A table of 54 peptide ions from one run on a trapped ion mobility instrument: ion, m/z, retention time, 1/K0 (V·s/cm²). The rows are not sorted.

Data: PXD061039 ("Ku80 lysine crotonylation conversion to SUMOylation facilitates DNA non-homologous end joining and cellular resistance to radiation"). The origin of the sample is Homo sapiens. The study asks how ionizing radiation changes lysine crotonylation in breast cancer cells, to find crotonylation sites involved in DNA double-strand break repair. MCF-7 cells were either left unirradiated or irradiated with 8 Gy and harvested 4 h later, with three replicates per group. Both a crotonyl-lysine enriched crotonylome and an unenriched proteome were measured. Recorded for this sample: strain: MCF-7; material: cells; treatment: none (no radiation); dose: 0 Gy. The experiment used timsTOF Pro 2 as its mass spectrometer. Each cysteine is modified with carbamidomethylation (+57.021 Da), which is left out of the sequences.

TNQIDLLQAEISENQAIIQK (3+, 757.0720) RT 67.4 min; 1/K0 = 0.997
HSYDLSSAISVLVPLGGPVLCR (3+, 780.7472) RT 81.3 min; 1/K0 = 0.932
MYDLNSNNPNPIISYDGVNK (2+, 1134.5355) RT 50.8 min; 1/K0 = 1.229
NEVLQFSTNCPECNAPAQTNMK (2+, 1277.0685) RT 37.0 min; 1/K0 = 1.273
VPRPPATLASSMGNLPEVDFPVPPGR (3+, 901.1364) RT 68.1 min; 1/K0 = 0.990
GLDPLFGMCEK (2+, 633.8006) RT 50.7 min; 1/K0 = 0.952
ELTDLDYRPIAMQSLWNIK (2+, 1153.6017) RT 74.8 min; 1/K0 = 1.295
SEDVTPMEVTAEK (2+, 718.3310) RT 22.4 min; 1/K0 = 0.987
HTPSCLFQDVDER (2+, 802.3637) RT 24.0 min; 1/K0 = 1.054
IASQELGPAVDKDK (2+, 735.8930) RT 10.4 min; 1/K0 = 1.037
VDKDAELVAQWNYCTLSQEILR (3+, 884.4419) RT 75.4 min; 1/K0 = 1.002
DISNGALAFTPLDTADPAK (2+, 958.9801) RT 63.8 min; 1/K0 = 1.154
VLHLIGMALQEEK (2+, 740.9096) RT 43.5 min; 1/K0 = 1.061
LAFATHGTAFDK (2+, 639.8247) RT 21.3 min; 1/K0 = 0.992
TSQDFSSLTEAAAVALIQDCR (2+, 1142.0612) RT 78.2 min; 1/K0 = 1.272
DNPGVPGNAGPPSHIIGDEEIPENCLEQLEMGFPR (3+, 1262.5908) RT 77.1 min; 1/K0 = 1.137
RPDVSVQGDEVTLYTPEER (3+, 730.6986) RT 34.9 min; 1/K0 = 0.895
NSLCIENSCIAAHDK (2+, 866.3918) RT 17.2 min; 1/K0 = 1.138
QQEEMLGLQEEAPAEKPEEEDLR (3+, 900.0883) RT 37.7 min; 1/K0 = 0.987
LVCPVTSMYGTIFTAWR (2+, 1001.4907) RT 80.8 min; 1/K0 = 1.190
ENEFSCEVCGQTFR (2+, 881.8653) RT 31.4 min; 1/K0 = 1.074
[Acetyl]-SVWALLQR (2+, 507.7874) RT 62.0 min; 1/K0 = 0.848
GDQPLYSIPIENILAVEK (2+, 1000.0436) RT 80.6 min; 1/K0 = 1.193
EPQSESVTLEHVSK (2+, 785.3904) RT 11.0 min; 1/K0 = 1.058
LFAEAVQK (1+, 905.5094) RT 14.6 min; 1/K0 = 1.179
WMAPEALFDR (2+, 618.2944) RT 57.5 min; 1/K0 = 0.920
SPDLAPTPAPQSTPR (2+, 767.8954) RT 18.9 min; 1/K0 = 1.013
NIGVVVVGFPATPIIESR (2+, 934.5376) RT 76.4 min; 1/K0 = 1.157
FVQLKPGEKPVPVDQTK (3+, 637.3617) RT 18.9 min; 1/K0 = 0.871
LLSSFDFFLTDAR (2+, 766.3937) RT 79.3 min; 1/K0 = 1.062
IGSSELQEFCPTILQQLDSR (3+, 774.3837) RT 74.9 min; 1/K0 = 0.912
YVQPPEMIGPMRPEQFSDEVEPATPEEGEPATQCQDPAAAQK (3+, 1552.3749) RT 57.1 min; 1/K0 = 1.171
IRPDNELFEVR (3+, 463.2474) RT 29.6 min; 1/K0 = 0.762
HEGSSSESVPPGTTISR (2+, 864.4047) RT 7.8 min; 1/K0 = 1.077
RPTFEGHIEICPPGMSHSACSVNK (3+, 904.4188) RT 27.7 min; 1/K0 = 1.009
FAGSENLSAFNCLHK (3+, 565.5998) RT 33.8 min; 1/K0 = 0.858
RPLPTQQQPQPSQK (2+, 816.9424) RT 5.8 min; 1/K0 = 1.055
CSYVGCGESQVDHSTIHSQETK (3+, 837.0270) RT 10.2 min; 1/K0 = 1.063
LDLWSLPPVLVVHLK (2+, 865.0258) RT 82.4 min; 1/K0 = 1.169
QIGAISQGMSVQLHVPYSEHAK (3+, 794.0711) RT 40.6 min; 1/K0 = 0.993
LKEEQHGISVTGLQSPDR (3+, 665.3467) RT 17.1 min; 1/K0 = 0.874
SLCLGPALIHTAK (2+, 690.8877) RT 35.6 min; 1/K0 = 1.060
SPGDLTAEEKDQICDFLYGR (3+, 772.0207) RT 61.0 min; 1/K0 = 0.924
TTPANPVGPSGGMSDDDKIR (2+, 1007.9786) RT 17.9 min; 1/K0 = 1.159
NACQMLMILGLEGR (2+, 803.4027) RT 74.1 min; 1/K0 = 1.059
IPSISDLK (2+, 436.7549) RT 30.1 min; 1/K0 = 0.784
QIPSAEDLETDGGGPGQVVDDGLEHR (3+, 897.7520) RT 47.1 min; 1/K0 = 0.997
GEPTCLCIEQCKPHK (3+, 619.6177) RT 10.3 min; 1/K0 = 0.867
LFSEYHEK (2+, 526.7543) RT 7.5 min; 1/K0 = 0.885
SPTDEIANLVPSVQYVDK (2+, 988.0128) RT 67.0 min; 1/K0 = 1.191
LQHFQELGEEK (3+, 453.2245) RT 12.2 min; 1/K0 = 0.772
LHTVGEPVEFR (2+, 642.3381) RT 20.5 min; 1/K0 = 0.978
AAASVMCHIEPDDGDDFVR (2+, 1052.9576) RT 38.0 min; 1/K0 = 1.222
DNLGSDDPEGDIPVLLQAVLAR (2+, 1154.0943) RT 88.3 min; 1/K0 = 1.266